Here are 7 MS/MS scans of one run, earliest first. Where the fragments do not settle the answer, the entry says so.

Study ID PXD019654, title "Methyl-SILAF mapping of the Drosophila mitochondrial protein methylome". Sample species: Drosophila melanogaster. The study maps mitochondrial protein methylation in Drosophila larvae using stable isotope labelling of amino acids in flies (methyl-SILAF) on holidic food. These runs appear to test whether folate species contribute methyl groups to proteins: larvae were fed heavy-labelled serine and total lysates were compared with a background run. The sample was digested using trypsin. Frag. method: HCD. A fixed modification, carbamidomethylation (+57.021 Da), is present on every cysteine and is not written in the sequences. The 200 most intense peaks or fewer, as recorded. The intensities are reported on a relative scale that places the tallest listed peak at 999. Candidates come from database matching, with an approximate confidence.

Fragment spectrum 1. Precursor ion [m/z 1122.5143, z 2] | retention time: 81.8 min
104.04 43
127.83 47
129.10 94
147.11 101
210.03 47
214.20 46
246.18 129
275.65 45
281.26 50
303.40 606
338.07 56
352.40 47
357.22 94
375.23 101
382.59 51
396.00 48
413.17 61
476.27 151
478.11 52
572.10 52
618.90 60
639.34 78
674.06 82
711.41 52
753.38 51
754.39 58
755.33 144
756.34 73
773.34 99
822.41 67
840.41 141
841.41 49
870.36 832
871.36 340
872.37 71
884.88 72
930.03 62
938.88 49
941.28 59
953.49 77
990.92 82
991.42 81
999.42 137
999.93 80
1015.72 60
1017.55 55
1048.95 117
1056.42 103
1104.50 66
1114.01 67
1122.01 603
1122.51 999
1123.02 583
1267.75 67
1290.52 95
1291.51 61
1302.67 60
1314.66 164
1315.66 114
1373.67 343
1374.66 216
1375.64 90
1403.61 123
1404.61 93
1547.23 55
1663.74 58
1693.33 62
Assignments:
ion	m/z
precursor++ M+1	1122.51
b8	870.36
precursor++	1122.01
precursor++ M+2	1123.02
y12	1373.67
b8 M+1	871.36
y12 M+1	1374.66
y4	476.27
b7	755.33
y7	840.41
b18++	999.42
y2	246.18
b13	1403.61
b19++	1048.95
b10	1056.42
y1	147.11
y3	375.23
b12	1290.52
y3-H2O	357.22
y1-H2O	129.10
b13 M+1	1404.61
b18-NH3++	990.92
b18-NH3++ M+1	991.42
b18++ M+1	999.93
y5	639.34
y8	953.49
b8 M+2	872.37
y7-H2O	822.41
b4	413.17
y6	753.38
y7 M+1	841.41
Candidate sequences: {"MSGHGREN[+0.9840]GEYALSNYTEVK picked at isotope +1": 0.90}
Order not shown by the fragments: M1-H4, G5-E7, G9-E10, Y11-A12

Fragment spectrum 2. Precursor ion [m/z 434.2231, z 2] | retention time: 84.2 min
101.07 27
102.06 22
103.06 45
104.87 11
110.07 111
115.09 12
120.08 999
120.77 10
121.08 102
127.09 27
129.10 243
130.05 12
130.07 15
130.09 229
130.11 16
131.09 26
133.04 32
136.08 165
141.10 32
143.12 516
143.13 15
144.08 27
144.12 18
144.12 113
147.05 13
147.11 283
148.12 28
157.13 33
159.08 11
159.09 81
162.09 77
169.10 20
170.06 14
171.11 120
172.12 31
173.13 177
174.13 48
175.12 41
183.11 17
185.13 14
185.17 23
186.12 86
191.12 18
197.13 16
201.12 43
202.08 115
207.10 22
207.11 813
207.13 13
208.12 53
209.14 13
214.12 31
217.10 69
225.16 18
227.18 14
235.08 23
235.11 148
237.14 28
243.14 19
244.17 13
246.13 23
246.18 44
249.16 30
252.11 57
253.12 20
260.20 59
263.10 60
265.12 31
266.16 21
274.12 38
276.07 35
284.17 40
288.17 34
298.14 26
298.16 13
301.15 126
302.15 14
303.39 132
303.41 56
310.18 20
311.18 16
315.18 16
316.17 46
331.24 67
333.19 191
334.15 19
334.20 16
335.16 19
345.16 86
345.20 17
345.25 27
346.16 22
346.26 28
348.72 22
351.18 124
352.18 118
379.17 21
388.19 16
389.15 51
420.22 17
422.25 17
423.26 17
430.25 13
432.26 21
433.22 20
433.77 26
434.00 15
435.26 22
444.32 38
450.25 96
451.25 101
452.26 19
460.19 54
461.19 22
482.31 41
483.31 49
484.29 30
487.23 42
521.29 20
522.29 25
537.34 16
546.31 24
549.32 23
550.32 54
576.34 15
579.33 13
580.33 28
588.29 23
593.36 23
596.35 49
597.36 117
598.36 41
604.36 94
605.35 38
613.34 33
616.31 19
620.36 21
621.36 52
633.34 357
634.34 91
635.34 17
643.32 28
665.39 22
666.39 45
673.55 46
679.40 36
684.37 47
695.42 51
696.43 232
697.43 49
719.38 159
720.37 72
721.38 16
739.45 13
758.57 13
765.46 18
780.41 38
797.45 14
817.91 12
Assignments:
ion	m/z
imm(F)	120.08
a2	207.11
y5	633.34
y1	147.11
y1-H2O	129.10
y1-NH3	130.09
y2	333.19
b2	235.11
int(SNV)	301.15
imm(F) M+1	121.08
y5 M+1	634.34
imm(W)	159.09
b2-H2O	217.10
a2 M+1	208.12
y2-NH3	316.17
int(SNVW)	487.23
y6	780.41
y1 M+1	148.12
y1-NH3 M+1	131.09
y4	546.31
y3	432.26
y5-NH3	616.31
y5 M+2	635.34
y2-H2O	315.18
y2 M+1	334.20
int(SNV) M+1	302.15
Candidate sequences: {"SFSNVWK": 0.99}
Peptide ends: one end was not made by the enzyme | Order not shown by the fragments: none

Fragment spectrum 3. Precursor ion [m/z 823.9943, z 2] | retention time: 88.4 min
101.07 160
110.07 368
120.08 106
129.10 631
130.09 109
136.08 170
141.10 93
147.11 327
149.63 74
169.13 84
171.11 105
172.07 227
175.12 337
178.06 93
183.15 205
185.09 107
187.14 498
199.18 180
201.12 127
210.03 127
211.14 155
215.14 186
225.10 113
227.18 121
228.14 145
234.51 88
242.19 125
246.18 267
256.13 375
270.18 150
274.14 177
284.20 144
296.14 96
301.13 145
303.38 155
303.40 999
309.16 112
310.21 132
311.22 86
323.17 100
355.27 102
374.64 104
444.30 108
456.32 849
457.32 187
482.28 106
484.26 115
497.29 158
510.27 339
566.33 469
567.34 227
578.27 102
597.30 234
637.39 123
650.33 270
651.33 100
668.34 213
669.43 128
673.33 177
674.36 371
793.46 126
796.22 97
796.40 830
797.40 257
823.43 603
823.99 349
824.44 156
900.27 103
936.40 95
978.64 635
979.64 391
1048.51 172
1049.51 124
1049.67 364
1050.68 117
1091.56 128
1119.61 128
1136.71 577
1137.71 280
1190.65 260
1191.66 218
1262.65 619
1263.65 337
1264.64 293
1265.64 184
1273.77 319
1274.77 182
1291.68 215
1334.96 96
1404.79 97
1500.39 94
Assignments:
ion	m/z
y4	456.32
y10	978.64
y1-H2O	129.10
y12	1136.71
y10 M+1	979.64
b3-H2O	256.13
imm(H)	110.07
y11	1049.67
b5	510.27
y1	147.11
y13	1273.77
y12 M+1	1137.71
b7-H2O	650.33
y2	246.18
b13	1190.65
b6	597.30
b13 M+1	1191.66
b7	668.34
y4 M+1	457.32
y13 M+1	1274.77
b3	274.14
int(VLA)	284.20
int(PVL)	310.21
b12	1119.61
y7	669.43
y13++	637.39
y11 M+1	1050.68
y1-NH3	130.09
b2-H2O	185.09
a5	482.28
b7-H2O M+1	651.33
int(HSA)	296.14
Candidate sequences: {"TTAVHSAPVLAAAPIVK picked at isotope +1": 0.99}
Order not shown by the fragments: T1-A3, P8-L10, P14-I15

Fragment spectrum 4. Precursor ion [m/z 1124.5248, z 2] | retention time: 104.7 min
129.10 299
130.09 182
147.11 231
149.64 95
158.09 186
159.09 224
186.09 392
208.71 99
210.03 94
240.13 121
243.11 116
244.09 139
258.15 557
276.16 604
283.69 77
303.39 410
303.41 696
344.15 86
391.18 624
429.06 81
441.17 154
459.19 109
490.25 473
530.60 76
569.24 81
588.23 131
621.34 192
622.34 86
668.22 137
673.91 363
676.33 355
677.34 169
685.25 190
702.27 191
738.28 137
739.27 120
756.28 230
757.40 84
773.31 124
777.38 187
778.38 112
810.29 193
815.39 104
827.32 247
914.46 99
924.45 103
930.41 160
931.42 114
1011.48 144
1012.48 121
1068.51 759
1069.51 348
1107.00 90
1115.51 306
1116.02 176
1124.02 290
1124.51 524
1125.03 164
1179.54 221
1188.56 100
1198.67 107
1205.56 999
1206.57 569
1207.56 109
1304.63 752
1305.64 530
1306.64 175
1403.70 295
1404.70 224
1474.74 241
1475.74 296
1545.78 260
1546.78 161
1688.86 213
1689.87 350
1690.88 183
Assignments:
ion	m/z
y10	1205.56
y9	1068.51
y11	1304.63
y3	391.18
y2	276.16
y10 M+1	1206.57
y2-H2O	258.15
y11 M+1	1305.64
y4	490.25
b2	186.09
y5	676.33
y9 M+1	1069.51
precursor-NH3++	1115.51
y1-H2O	129.10
y13 M+1	1475.74
y12	1403.70
precursor++	1124.02
y14	1545.78
b9-NH3	827.32
y13	1474.74
y1	147.11
b8-NH3	756.28
imm(W)	159.09
y12 M+1	1404.70
b12	1179.54
b7	702.27
b7-NH3	685.25
y6	777.38
a2	158.09
y1-NH3	130.09
precursor-NH3++ M+1	1116.02
y11 M+2	1306.64
y5 M+1	677.34
y14 M+1	1546.78
b5-H2O	441.17
y8	1011.48
int(NE)	244.09
b8	773.31
y8 M+1	1012.48
b3	243.11
y6 M+1	778.38
b5	459.19
y10 M+2	1207.56
y7	924.45
b4	344.15
Candidate sequences: {"NAGTDNEAAVVHGSFTWVDEK picked at isotope +1": 0.99}
Order not shown by the fragments: N1-A2, N6-E7

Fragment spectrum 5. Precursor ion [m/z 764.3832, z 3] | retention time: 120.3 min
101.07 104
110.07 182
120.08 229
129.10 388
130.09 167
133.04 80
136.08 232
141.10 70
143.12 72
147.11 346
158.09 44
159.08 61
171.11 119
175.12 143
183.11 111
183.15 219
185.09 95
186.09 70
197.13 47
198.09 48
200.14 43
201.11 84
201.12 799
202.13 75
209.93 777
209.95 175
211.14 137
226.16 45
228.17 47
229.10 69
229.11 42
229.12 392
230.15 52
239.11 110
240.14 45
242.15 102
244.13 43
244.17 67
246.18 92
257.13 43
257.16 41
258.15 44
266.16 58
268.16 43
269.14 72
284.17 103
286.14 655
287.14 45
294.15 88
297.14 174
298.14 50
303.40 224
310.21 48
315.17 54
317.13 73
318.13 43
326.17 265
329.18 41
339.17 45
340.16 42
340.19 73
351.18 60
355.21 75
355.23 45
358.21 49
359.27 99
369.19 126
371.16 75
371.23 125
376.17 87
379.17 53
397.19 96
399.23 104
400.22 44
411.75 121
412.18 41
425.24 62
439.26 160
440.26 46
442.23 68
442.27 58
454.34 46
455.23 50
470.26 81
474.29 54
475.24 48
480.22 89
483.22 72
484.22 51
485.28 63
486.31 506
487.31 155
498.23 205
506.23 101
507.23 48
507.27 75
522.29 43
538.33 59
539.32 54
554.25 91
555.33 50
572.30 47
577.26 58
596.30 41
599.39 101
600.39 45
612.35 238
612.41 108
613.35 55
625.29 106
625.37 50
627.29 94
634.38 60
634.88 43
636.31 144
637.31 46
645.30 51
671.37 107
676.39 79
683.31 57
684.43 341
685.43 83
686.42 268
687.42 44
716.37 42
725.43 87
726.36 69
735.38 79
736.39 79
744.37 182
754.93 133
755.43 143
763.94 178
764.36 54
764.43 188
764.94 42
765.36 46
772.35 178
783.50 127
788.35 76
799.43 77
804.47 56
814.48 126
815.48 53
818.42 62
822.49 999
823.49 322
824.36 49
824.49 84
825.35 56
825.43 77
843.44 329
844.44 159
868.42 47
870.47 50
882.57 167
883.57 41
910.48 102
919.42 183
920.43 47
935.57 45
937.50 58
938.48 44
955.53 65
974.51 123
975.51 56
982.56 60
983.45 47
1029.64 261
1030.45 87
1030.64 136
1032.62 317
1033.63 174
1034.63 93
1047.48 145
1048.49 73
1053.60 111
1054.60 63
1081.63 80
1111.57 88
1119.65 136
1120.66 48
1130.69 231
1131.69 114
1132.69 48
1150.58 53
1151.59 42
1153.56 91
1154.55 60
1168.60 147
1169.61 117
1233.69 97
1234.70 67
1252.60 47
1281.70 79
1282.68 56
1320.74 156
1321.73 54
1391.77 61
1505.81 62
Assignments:
ion	m/z
y1-H2O	129.10
y1	147.11
imm(Y)	136.08
imm(F)	120.08
y7	919.42
y6	772.35
y1-NH3	130.09
y8	1047.48
b6	671.37
y5	625.29
imm(Q)	101.07
y4	554.25
b11-H2O	1111.57
y8-NH3	1030.45
b7	799.43
b4	485.28
b8	870.47
b5	572.30
y7 M+1	920.43
b2-NH3	240.14
y2-H2O	258.15
b7++	400.22
b2	257.16
Candidate sequences: {"KQLDSVQATGTIQFFADYEK picked at isotope +2": 0.65, "KQLDSVQATGTIQ[+0.9840]FFADYEK picked at isotope +1": 0.20}
Either deamidation, or the instrument picked a heavier isotope.

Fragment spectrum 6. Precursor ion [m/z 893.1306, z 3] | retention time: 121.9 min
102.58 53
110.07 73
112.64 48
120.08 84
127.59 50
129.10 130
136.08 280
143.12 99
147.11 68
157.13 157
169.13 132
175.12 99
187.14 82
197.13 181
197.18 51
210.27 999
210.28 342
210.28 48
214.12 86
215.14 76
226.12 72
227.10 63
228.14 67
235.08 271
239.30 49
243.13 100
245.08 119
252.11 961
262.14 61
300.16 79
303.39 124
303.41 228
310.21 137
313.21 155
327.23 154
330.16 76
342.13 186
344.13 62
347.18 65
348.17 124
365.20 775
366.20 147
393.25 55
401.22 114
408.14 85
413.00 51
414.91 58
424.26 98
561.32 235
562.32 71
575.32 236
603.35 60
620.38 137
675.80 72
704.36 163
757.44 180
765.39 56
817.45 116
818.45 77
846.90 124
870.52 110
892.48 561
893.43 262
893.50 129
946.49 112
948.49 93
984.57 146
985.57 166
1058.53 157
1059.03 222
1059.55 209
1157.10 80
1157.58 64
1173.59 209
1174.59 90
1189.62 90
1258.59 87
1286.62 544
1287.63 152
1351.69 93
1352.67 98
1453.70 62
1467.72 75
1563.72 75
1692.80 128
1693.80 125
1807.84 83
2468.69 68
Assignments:
ion	m/z
b2	252.11
b3	365.20
imm(Y)	136.08
b2-NH3	235.08
y6	575.32
b5	561.32
y19++ M+1	1059.03
int(PED)	342.13
b7	757.44
b9 M+1	985.57
y7	704.36
y19++	1058.53
b3 M+1	366.20
b9	984.57
int(PVPVIN)	620.38
int(LPV)	310.21
y1-H2O	129.10
y15	1692.80
y15 M+1	1693.80
b3-NH3	348.17
y15++	846.90
y8	817.45
y9	946.49
b8	870.52
int(PVIN)	424.26
y12	1351.69
int(EDY)	408.14
int(IEG)	300.16
y8 M+1	818.45
imm(H)	110.07
b5 M+1	562.32
y1	147.11
b3-H2O	347.18
y2	262.14
int(PVPV)	393.25
Candidate sequences: {"NHLPVPVINPEDYELEIEGGAKDK picked at isotope +1": 0.99}
Order not shown by the fragments: N1-H2, P4-V5, P6-V7, P10-D12, Y13-L15, G19-K22

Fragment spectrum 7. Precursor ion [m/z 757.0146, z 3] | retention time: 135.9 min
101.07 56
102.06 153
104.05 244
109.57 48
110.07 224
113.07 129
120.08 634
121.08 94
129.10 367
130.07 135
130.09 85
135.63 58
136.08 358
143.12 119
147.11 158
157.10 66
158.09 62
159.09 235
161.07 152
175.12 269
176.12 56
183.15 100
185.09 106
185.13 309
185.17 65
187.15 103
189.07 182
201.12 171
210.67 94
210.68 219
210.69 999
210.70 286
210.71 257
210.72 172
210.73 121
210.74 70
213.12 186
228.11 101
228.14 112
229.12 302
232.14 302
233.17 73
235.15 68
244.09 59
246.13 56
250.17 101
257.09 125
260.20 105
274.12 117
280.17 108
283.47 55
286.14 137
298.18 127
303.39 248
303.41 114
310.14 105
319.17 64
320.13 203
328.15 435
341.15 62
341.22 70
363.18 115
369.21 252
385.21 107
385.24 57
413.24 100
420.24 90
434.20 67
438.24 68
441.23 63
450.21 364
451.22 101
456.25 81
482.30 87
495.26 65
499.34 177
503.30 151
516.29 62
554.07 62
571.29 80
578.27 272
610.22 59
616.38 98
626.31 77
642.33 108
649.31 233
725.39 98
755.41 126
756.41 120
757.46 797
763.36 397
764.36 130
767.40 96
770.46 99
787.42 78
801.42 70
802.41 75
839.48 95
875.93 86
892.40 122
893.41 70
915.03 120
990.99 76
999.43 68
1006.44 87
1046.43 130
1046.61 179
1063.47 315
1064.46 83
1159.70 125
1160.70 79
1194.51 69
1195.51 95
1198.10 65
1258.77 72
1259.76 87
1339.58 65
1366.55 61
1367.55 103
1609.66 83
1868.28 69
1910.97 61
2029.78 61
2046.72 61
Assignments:
ion	m/z
imm(F)	120.08
y7	763.36
y4	450.21
y10	1063.47
y2	232.14
y5	578.27
y1	175.12
int(PSLA)	369.21
imm(M)	104.05
imm(W)	159.09
y6	649.31
int(FGD)	320.13
imm(E)	102.06
y10-NH3	1046.43
y7 M+1	764.36
int(PSL)	298.18
b7	755.41
y8	892.40
b7 M+1	756.41
b2	274.12
y3	363.18
int(PSL-H2O)	280.17
b6	642.33
int(SPSL)	385.21
y13 M+1	1367.55
y4 M+1	451.22
y11 M+1	1195.51
imm(F) M+1	121.08
y9	1006.44
int(PSLAI)	482.30
y10 M+1	1064.46
b5	571.29
y11	1194.51
y1-NH3	158.09
y13	1366.55
int(SLAI)	385.24
a2	246.13
imm(Q)	101.07
y1 M+1	176.12
Candidate sequences: {"WSPSLAIFGDMGNENAQSMGR picked at isotope +1": 0.99}
Order not shown by the fragments: W1-S2, P3-L5, G9-D10